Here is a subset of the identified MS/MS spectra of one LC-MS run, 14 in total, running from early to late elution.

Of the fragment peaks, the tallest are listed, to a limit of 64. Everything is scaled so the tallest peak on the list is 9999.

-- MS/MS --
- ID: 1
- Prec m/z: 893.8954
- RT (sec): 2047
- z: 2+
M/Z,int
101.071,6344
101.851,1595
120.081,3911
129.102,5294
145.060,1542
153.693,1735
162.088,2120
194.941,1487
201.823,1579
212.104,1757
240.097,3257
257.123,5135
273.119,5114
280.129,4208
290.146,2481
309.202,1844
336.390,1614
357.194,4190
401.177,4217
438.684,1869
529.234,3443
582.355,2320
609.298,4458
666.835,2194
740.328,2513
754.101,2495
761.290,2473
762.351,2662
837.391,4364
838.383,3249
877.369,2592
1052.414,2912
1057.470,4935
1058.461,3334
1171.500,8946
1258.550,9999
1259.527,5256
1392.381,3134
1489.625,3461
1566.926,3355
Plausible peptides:
* SGQQQSNYGPMKGGSFGG (confident, 99%)
Annotated peaks:
Q immonium	101.07
F immonium	120.08
b(2)	145.06
internal QQ	257.12
b(3)	273.12
y(3)	280.13
internal PMK	357.19
b(4)	401.18
b(5)	529.23
y(7)	609.30
y(9)	837.39
y(11)	1057.47
y(13)	1258.55

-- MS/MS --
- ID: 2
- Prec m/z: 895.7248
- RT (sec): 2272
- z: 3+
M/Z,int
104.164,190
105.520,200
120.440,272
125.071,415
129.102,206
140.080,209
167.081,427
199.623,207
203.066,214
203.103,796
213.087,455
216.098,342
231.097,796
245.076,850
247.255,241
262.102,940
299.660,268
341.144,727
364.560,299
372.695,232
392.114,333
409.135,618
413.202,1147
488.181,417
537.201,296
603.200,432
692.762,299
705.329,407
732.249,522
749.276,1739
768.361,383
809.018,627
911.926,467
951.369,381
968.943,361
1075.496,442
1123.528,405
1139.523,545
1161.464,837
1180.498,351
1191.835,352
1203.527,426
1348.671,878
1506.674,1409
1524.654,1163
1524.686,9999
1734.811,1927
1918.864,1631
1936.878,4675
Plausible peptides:
* TEEKSRSFSASQADPLSDPDQM(+15.99)NE (probable, 90%)
Annotated peaks:
internal SD	203.07
a(2)	203.10
b(2)-H2O	213.09
internal SQ	216.10
b(2)	231.10
y(2)-NH3	245.08
y(2)	262.10
internal PDQ	341.14
y(3)-NH3	392.11
y(3)	409.14
internal DPLS	413.20
internal PDQM(+15.99)	488.18
y(4)	537.20
b(13)^2+	705.33
y(6)-NH3	732.25
y(6)	749.28
b(18)^2+	968.94
b(10)	1123.53
y(10)	1161.46
b(22)-H2O^2+	1203.53
b(14)-H2O	1506.67
b(14)	1524.69
b(16)	1734.81
b(18)-H2O	1918.86
b(18)	1936.88

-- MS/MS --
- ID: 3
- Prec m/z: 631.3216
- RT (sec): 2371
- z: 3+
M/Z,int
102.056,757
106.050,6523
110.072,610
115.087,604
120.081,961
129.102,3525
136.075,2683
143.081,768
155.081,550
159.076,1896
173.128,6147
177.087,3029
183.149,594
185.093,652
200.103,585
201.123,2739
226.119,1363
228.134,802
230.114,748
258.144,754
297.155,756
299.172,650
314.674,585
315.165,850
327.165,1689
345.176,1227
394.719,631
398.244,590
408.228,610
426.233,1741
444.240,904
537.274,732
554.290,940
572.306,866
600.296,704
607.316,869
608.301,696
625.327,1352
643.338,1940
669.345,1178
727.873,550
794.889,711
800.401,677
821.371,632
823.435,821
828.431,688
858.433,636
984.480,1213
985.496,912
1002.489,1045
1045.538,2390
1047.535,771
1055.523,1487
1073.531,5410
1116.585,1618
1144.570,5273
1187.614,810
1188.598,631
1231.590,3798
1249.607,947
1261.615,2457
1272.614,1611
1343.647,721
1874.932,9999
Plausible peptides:
* SLGSVQAPSYGARPVSSAAS (probable, 90%)
Annotated peaks:
y(1)	106.05
internal AA-CO	115.09
Y immonium	136.08
internal AA	143.08
y(2)-H2O	159.08
a(2)	173.13
y(2)	177.09
internal PS	185.09
internal QA	200.10
b(2)	201.12
internal VQ	228.13
y(3)-H2O	230.11
b(3)	258.14
internal QAP	297.16
internal VQA	299.17
internal SVQ	315.17
b(4)-H2O	327.17
b(4)	345.18
b(5)-H2O	426.23
b(5)	444.24
b(6)-H2O	554.29
b(6)	572.31
y(7)-H2O	600.30
precursor-H2O^3+	625.33
b(7)	643.34
y(9)-NH3	828.43
b(18)^2+	858.43
y(11)-H2O	1047.54
y(13)-H2O	1231.59
y(13)	1249.61

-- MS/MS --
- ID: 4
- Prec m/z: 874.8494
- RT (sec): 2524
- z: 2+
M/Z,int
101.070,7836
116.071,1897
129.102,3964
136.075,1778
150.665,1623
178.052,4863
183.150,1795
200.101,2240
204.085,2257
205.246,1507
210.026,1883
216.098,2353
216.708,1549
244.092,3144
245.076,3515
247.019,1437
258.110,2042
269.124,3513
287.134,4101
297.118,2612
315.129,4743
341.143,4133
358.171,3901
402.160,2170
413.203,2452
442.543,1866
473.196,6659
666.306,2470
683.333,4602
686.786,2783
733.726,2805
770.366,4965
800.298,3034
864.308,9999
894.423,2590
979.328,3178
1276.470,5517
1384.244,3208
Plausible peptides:
* ASQADPLSDPDQM(+15.99)NED (probable, 90%)
Annotated peaks:
Q immonium	101.07
internal QA	200.10
internal SQ	216.10
internal DQ	244.09
y(2)-H2O	245.08
b(3)-H2O	269.12
b(3)	287.13
internal QAD	315.13
b(4)-NH3	341.14
b(4)	358.17
internal SQAD	402.16
internal DPLS	413.20
b(5)	473.20
b(7)-NH3	666.31
b(7)	683.33
b(8)	770.37
y(7)-CH4SO	800.30
y(7)	864.31
y(8)	979.33

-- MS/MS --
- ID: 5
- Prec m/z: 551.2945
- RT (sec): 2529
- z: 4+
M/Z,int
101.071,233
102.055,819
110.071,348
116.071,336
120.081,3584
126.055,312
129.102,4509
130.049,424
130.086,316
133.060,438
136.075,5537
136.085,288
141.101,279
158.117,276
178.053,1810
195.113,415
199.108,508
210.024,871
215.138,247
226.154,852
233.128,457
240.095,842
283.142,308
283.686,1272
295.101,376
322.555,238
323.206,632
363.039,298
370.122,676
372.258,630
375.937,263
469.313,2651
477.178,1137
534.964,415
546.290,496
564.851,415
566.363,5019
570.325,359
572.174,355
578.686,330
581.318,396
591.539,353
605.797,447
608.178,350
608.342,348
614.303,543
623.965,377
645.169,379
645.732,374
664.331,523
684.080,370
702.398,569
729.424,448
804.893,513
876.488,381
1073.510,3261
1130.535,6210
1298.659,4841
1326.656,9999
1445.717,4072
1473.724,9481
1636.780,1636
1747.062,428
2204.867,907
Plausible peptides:
* SRGLRVC(+57.02)EDGPVFYPPPKK (probable, 90%)
Annotated peaks:
E immonium	102.06
F immonium	120.08
y(1)-H2O	129.10
y(1)-NH3	130.09
Y immonium	136.08
internal PP	195.11
internal PK	226.15
y(5)^2+	283.69
internal PPK	323.21
y(3)	372.26
y(4)	469.31
y(5)	566.36
b(11)^2+	614.30
y(6)	729.42
y(7)	876.49
b(9)	1073.51
b(10)	1130.54
a(12)	1298.66
b(12)	1326.66
a(13)	1445.72
b(13)	1473.72
b(14)	1636.78

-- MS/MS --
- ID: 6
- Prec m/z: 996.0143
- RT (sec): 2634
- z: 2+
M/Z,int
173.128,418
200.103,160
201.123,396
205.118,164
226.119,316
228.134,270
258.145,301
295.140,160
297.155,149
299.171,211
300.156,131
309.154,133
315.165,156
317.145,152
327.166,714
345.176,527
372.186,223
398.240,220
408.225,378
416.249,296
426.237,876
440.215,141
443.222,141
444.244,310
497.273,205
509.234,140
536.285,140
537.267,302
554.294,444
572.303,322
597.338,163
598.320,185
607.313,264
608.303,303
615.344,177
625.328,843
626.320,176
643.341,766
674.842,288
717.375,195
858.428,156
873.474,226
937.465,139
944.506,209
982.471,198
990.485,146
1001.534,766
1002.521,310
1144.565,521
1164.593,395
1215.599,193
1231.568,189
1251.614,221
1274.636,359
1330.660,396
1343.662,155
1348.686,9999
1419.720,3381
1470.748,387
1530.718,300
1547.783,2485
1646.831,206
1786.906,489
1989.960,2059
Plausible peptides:
* SLGSVQAPSYGARPVSSAASV (confident, 99%)
Annotated peaks:
a(2)	173.13
internal QA	200.10
b(2)	201.12
y(2)	205.12
internal VQ	228.13
b(3)	258.15
internal QAP	297.16
internal VQA	299.17
internal SVQ	315.17
internal SSAA	317.15
b(4)-H2O	327.17
b(4)	345.18
internal GSVQ	372.19
a(5)	416.25
b(5)-H2O	426.24
b(5)	444.24
b(6)-H2O	554.29
b(6)	572.30
a(7)	615.34
b(7)-H2O	625.33
y(13)^2+	626.32
b(7)	643.34
y(14)^2+	674.84
y(8)	717.38
b(18)^2+	858.43
y(9)	873.47
b(20)^2+	937.47
y(10)	944.51
b(10)	990.49
y(11)	1001.53
y(12)	1164.59
y(13)	1251.61
b(13)	1274.64
y(14)-H2O	1330.66
y(14)	1348.69
y(15)	1419.72
b(15)	1470.75
y(16)	1547.78
y(17)	1646.83
b(19)	1786.91

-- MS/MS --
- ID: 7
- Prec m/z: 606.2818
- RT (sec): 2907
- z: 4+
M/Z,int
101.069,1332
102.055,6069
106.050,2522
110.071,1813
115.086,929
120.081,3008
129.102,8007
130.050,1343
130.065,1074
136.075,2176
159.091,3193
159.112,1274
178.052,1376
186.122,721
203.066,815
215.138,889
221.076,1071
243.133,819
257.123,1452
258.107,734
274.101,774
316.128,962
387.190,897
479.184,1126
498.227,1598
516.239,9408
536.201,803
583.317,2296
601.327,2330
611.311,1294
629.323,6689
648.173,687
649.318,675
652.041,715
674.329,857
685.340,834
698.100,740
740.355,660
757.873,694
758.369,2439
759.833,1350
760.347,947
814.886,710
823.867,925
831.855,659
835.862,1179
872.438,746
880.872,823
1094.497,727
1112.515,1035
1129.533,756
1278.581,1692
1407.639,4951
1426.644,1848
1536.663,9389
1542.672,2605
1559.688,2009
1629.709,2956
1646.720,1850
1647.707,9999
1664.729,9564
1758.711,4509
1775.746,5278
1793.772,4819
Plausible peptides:
* GGKSGELEQEEERLSKEWEDS (probable, 90%)
Annotated peaks:
Q immonium	101.07
E immonium	102.06
y(1)	106.05
W immonium	159.09
internal GK	186.12
y(2)-H2O	203.07
internal EL-CO	215.14
y(2)	221.08
internal EL	243.13
internal EQ	258.11
internal SGE	274.10
internal EW	316.13
b(6)-H2O	498.23
b(6)	516.24
y(4)	536.20
a(7)	601.33
b(7)-H2O	611.31
b(7)	629.32
b(8)-H2O	740.36
b(8)	758.37
y(12)-H2O^2+	759.83
y(13)-H2O^2+	823.87
y(10)	1278.58
y(11)	1407.64
y(12)	1536.66
y(13)-H2O	1646.72
y(13)-NH3	1647.71
y(13)	1664.73
y(14)-H2O	1775.75
y(14)	1793.77

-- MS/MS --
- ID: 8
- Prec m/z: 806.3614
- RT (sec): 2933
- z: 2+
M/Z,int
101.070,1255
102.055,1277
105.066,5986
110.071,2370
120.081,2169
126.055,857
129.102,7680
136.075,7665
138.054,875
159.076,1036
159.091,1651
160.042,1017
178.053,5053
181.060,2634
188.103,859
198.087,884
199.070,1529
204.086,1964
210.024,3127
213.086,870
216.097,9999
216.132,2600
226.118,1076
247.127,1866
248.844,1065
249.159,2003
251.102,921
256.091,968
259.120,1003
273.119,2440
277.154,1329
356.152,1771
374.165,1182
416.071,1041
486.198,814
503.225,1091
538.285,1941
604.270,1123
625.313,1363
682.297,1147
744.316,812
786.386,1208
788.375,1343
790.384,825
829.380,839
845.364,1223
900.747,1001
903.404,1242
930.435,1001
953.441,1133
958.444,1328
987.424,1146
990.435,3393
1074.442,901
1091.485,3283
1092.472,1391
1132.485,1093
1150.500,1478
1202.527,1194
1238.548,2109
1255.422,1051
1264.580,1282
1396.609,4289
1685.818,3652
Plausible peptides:
* SQGTFTSDYSKYLD (confident, 99%)
Annotated peaks:
Q immonium	101.07
F immonium	120.08
Y immonium	136.08
internal GT	159.08
a(2)	188.10
b(2)-H2O	198.09
b(2)-NH3	199.07
b(2)	216.10
internal SK	216.13
y(2)	247.13
internal YL-CO	249.16
internal YS	251.10
b(3)-NH3	256.09
b(3)	273.12
internal YL	277.15
b(4)-H2O	356.15
b(4)	374.17
b(5)-H2O	503.23
y(4)	538.29
b(6)-H2O	604.27
y(5)	625.31
y(6)	788.38
y(7)	903.40
y(8)	990.44
b(10)	1074.44
y(9)	1091.49
b(11)	1202.53
y(10)	1238.55
y(12)	1396.61

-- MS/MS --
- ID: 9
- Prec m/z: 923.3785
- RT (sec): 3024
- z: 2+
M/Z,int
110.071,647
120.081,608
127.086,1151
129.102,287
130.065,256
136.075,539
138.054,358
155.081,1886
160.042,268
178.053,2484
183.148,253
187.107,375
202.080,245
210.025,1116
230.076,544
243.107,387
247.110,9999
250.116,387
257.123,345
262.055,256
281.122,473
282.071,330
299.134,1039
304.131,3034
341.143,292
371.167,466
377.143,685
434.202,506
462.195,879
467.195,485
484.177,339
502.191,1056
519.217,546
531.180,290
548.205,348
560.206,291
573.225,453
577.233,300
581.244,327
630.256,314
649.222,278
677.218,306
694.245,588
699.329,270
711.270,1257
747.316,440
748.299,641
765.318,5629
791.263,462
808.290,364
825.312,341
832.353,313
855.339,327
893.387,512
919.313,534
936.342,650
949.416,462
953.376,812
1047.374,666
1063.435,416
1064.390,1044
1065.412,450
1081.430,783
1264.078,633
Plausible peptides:
* NDFGNYNQQPSNYGPM (confident, 99%)
Annotated peaks:
F immonium	120.08
internal GP-CO	127.09
Y immonium	136.08
internal GP	155.08
a(2)	202.08
b(2)	230.08
internal NQ	243.11
y(2)	247.11
internal QQ	257.12
internal PSN-H2O	281.12
internal PSN	299.13
y(3)	304.13
internal NQQ	371.17
b(3)	377.14
internal PSNY	462.20
y(4)	467.20
internal PSNYG	519.22
b(5)-NH3	531.18
b(5)	548.21
y(5)	581.24
b(6)-NH3	694.25
b(6)	711.27
y(7)-H2O	747.32
y(7)-NH3	748.30
y(7)	765.32
b(7)-NH3	808.29
b(7)	825.31
y(8)	893.39
b(8)-NH3	936.34
b(8)	953.38
b(9)-NH3	1064.39
b(9)	1081.43

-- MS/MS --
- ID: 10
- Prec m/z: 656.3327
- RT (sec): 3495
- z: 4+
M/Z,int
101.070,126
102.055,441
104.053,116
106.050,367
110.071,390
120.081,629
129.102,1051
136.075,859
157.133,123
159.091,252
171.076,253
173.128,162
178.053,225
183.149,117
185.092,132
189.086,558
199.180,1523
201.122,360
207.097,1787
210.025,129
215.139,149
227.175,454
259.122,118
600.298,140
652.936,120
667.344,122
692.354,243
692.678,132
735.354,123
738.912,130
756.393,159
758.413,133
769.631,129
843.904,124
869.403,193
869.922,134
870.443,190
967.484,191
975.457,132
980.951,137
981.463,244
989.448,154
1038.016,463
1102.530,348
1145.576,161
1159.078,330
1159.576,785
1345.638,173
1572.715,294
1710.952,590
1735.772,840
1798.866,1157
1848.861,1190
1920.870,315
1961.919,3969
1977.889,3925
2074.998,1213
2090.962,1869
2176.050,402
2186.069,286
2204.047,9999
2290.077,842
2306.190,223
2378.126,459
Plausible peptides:
* IIGGTEC(+57.02)KPHSRPYMAYLEIVTS (probable, 90%)
Annotated peaks:
E immonium	102.06
M immonium	104.05
y(1)	106.05
H immonium	110.07
Y immonium	136.08
internal VT-CO	173.13
y(2)-H2O	189.09
a(2)	199.18
internal VT	201.12
y(2)	207.10
b(2)	227.18
b(16)^3+	600.30
b(18)^3+	692.35
b(19)^3+	735.35
y(13)-H2O^2+	756.39
b(17)^2+	981.46
b(18)^2+	1038.02
b(19)^2+	1102.53
b(20)^2+	1159.08
b(20)^2+ isotope	1159.58
b(16)	1798.87
b(17)	1961.92
b(18)	2075.00
a(19)	2176.05
b(19)-H2O	2186.07
b(19)	2204.05
y(21)-H2O	2378.13

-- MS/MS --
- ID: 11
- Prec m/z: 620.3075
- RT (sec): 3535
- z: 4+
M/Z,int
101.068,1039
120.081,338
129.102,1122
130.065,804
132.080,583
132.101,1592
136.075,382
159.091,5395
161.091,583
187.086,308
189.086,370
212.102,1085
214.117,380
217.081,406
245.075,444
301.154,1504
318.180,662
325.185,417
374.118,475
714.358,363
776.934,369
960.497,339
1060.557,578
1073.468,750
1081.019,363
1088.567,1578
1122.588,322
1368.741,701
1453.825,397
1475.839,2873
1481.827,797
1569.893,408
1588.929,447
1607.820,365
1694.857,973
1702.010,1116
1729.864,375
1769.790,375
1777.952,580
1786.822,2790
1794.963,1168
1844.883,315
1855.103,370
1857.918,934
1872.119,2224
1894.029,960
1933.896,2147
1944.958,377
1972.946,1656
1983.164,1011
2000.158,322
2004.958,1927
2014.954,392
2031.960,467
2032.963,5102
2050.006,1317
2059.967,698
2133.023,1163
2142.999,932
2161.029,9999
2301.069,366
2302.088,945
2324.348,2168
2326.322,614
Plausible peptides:
* TSDYSKYLDSRRAQDFVQWL (probable, 90%)
Annotated peaks:
F immonium	120.08
y(1)	132.10
Y immonium	136.08
W immonium	159.09
a(2)	161.09
b(2)	189.09
y(2)	318.18
b(9)	1073.47
b(18)^2+	1081.02
b(15)-NH3	1769.79
b(15)	1786.82
b(16)	1933.90
a(17)	2004.96
b(17)-H2O	2014.95
b(17)	2032.96
a(18)	2133.02
b(18)-H2O	2143.00
b(18)	2161.03

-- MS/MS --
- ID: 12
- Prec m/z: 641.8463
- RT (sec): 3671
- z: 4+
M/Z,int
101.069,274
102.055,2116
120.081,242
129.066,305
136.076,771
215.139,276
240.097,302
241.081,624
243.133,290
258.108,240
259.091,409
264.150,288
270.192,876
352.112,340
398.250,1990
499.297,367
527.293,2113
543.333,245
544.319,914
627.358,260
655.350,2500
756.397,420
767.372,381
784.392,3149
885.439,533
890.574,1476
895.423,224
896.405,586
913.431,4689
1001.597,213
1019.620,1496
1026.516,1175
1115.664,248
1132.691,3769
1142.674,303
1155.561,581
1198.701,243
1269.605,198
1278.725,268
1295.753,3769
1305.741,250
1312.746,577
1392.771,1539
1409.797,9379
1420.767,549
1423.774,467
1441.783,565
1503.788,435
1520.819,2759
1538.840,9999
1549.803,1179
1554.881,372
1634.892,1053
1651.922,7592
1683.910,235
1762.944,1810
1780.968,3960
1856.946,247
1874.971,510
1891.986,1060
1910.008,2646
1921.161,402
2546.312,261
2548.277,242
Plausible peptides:
* RLQEQEELENYIEHVLLRRP (confident, 99%)
Annotated peaks:
E immonium	102.06
Y immonium	136.08
internal EL-CO	215.14
internal QE-H2O	240.10
internal EE-H2O	241.08
internal EL	243.13
internal QE	258.11
internal EE	259.09
b(4)^2+	264.15
b(2)	270.19
b(3)	398.25
a(4)	499.30
b(4)	527.29
a(5)	627.36
b(5)	655.35
a(6)	756.40
b(6)-NH3	767.37
b(6)	784.39
a(7)	885.44
y(7)	890.57
b(7)-H2O	895.42
b(7)-NH3	896.41
b(7)	913.43
y(8)-H2O	1001.60
b(8)	1026.52
y(9)-NH3	1115.66
y(9)	1132.69
b(9)	1155.56
b(10)	1269.61
y(10)-NH3	1278.73
y(10)	1295.75
y(11)-NH3	1392.77
y(11)	1409.80
y(12)-H2O	1520.82
y(12)	1538.84
y(13)-NH3	1634.89
y(13)	1651.92
y(14)-H2O	1762.94
y(14)	1780.97
y(15)-H2O	1891.99
y(15)	1910.01

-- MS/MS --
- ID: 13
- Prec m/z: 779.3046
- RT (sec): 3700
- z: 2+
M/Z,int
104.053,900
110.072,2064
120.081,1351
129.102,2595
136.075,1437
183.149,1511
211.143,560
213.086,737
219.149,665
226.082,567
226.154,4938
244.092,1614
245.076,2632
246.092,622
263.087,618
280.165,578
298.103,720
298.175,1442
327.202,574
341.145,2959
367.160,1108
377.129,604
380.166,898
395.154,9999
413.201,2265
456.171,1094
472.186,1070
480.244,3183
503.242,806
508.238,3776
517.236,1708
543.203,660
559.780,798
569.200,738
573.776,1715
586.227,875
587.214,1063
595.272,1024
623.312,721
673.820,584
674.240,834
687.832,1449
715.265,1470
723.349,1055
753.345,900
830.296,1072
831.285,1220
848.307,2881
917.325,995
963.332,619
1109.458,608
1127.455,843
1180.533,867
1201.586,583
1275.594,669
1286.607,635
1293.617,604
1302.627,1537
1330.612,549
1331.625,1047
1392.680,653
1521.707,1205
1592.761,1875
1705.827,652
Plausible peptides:
* (-17.03)-QADPLSDPDQMNED (confident, 99%)
Annotated peaks:
M immonium	104.05
y(2)-H2O	245.08
y(2)	263.09
internal PLS-H2O	280.17
b(3)	298.10
internal PLS	298.18
internal PDQ	341.15
a(4)	367.16
y(3)	377.13
b(4)	395.15
internal DPLS	413.20
internal DPDQ	456.17
internal PDQM	472.19
a(5)	480.24
b(5)	508.24
internal PDQMN	586.23
b(6)	595.27
internal PDQMNE	715.27
y(7)-H2O	830.30
y(7)-NH3	831.29
y(7)	848.31
y(8)	963.33

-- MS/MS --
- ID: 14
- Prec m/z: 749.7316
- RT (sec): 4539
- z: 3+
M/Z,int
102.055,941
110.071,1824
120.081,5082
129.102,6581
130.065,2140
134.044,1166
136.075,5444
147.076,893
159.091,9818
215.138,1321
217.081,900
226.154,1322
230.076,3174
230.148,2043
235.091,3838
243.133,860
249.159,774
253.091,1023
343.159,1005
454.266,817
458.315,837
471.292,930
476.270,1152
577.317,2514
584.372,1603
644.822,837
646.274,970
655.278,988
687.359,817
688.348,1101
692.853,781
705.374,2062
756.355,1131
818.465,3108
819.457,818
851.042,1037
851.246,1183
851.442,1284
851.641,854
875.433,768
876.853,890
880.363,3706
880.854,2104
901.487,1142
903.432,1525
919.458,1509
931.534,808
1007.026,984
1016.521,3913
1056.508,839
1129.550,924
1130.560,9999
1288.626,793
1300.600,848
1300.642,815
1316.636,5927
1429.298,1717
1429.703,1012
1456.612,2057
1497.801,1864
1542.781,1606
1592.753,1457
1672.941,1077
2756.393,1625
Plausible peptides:
* DNLAARDFINWLIQTKITD (confident, 99%)
Annotated peaks:
F immonium	120.08
y(1)	134.04
W immonium	159.09
internal IT	215.14
y(2)-H2O	217.08
b(2)	230.08
internal TK	230.15
y(2)	235.09
b(3)	343.16
internal IQTK	471.29
y(4)	476.27
y(5)	577.32
y(6)-H2O	687.36
y(6)-NH3	688.35
y(6)	705.37
b(7)	756.36
y(7)	818.47
a(8)	875.43
b(8)	903.43
y(8)	931.53
b(9)	1016.52
b(10)	1130.56
b(11)	1316.64
b(12)	1429.70
b(13)	1542.78

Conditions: The study's record names Homo sapiens and Mus musculus. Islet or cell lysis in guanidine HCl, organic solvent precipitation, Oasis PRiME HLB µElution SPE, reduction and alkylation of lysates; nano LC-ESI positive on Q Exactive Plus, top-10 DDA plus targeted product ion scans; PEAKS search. The analysis was done without digesting the sample with a protease.